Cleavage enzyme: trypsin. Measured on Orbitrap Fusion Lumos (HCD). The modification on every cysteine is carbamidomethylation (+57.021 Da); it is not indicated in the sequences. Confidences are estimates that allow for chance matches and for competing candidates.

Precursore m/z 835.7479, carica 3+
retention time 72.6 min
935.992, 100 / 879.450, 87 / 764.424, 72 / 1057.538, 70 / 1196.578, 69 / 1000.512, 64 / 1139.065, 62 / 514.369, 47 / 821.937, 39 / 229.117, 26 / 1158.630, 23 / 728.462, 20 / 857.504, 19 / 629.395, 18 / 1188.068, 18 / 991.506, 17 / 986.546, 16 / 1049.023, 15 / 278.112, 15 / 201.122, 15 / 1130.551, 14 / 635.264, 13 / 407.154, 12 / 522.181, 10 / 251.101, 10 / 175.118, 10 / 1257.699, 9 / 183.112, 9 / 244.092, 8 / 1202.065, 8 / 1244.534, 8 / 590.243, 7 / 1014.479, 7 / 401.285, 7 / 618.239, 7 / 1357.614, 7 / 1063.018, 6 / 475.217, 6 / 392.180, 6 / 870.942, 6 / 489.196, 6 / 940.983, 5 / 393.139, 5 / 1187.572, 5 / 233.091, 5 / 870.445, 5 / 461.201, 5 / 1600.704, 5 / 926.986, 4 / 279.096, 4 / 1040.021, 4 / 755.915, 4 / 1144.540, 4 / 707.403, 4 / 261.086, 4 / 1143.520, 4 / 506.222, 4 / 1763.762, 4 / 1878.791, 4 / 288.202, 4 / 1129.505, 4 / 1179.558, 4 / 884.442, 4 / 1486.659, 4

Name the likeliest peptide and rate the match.
  IDYNEIDDNRVTAEEVDILLR (prob. 0.99)

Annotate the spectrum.
y1 at 175.118; y2 at 288.202; y3 at 401.285; y4 at 514.369; y5 at 629.395; y6 at 728.462; y7 at 857.504; y8 at 986.546; y10 at 1158.630; y11 at 1257.699; y12^2 at 707.403; y13^2 at 764.424; y14^2 at 821.937; y15^2 at 879.450; y16^2 at 935.992; y17^2 at 1000.512; y18^2 at 1057.538; y19^2 at 1139.065; y20^2 at 1196.578; b2 at 229.117; b3 at 392.180; b4 at 506.222; b5 at 635.264; y13-17^2 at 755.915; y15-18^2 at 870.445; y15-17^2 at 870.942; y16-18^2 at 926.986; y17-18^2 at 991.506; y18-17^2 at 1049.023; y19-17^2 at 1130.551; y20-18^2 at 1187.572; y20-17^2 at 1188.068; b4-17 at 489.196; b5-17 at 618.239; a2 at 201.122; NE internal at 244.092; DY-28 internal at 251.101; YN internal at 278.112; DY internal at 279.096; DYN internal at 393.139; YNE internal at 407.154; DYNE internal at 522.181

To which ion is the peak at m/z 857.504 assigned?
At m/z 857.504: y7, corresponding to the last 7 residues (EVDILLR), charge 1+.

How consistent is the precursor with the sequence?
The theoretical m/z is 835.7538, which gives an error of -7.0 ppm.

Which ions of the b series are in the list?
b2, b3, b4 and b5.